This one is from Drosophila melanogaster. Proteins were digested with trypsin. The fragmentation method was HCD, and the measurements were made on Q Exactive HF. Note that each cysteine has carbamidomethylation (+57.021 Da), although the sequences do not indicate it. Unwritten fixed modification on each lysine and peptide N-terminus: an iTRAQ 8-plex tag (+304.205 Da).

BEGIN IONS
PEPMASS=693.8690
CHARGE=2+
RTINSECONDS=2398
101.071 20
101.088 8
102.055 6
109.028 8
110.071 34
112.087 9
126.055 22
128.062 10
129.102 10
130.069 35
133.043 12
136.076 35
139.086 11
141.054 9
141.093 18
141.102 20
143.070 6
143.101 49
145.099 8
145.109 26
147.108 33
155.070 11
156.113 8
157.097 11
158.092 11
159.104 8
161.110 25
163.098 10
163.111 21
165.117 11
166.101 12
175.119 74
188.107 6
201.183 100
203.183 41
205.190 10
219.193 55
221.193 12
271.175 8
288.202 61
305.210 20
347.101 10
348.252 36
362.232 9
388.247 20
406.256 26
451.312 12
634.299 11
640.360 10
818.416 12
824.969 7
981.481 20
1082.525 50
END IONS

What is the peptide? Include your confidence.
TYAICGEIR
ID confidence: 0.99

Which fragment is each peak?
102.055: imm(E), 112.087: imm(R-NH3), 133.043: imm(C(cam)), 136.076: imm(Y), 158.092: y1-NH3, 175.119: y1, 271.175: y2-NH3, 288.202: y2, 305.210: cleaved tag, 347.101: CGE internal, 406.256: b1, 634.299: y5, 640.360: b3, 818.416: y7, 981.481: y8

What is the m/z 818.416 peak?
What appears at m/z 818.416 is y7, namely the last 7 residues (AICGEIR), charge 1+.

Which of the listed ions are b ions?
b1 and b3.

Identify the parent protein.
Small ribosomal subunit protein eS21 (RpS21, O76927), residues 52 to 60 (other genes whose proteins hold it: 1).

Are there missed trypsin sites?
Missed cleavages: none.